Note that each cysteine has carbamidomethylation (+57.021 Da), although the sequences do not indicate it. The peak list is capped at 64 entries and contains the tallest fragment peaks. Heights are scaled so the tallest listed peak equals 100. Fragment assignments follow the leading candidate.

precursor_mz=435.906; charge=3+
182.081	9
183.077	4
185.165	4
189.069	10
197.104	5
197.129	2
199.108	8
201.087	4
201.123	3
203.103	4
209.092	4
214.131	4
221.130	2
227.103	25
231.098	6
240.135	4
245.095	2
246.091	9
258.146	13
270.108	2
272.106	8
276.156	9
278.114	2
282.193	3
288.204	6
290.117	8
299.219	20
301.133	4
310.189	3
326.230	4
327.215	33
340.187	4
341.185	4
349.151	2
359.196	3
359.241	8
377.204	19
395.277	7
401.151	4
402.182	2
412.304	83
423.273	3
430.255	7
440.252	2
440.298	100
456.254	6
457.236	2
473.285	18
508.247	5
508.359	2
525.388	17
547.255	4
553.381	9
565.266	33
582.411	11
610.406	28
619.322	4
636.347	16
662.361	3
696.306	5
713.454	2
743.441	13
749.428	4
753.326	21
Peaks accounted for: {"189.07": "internal GM", "197.10": "b2-NH3", "203.10": "internal TE-CO", "214.13": "b2", "231.10": "internal TE", "246.09": "internal GMG", "258.15": "y2-H2O", "272.11": "internal GMT-H2O", "276.16": "y2", "290.12": "internal GMT", "299.22": "a3", "310.19": "b3-NH3", "327.22": "b3", "359.20": "y3-H2O", "377.20": "y3", "412.30": "a4", "423.27": "b4-NH3", "440.30": "b4", "456.25": "b9-H2O++", "508.25": "y4", "525.39": "a5", "547.26": "y5-H2O", "553.38": "b5", "565.27": "y5", "582.41": "a6", "610.41": "b6", "696.31": "y6", "753.33": "y7"}
Interpretation: RGLLIGMGMTEK (prob. 0.99)
Mods: none | Formula: C55H100N16O16S2 | Theoretical neutral mass: 1304.6945 Da | Matched intensity: 71% | Backbone bonds with an ion: 9 of 11 | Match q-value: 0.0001

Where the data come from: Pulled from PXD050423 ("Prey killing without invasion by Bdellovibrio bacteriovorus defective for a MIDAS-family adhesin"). The sample: organism: Escherichia coli prey with Bdellovibrio bacteriovorus predator; strain: B. bacteriovorus HD100 Δbd0875 on E. coli S17-1; material: empty bdelloplasts enriched by Percoll gradient; genotype: predator deletion of bd0875 (MIDAS adhesin). Cleavage enzyme: trypsin. Spectra were acquired by HCD fragmentation; the instrument was Q Exactive.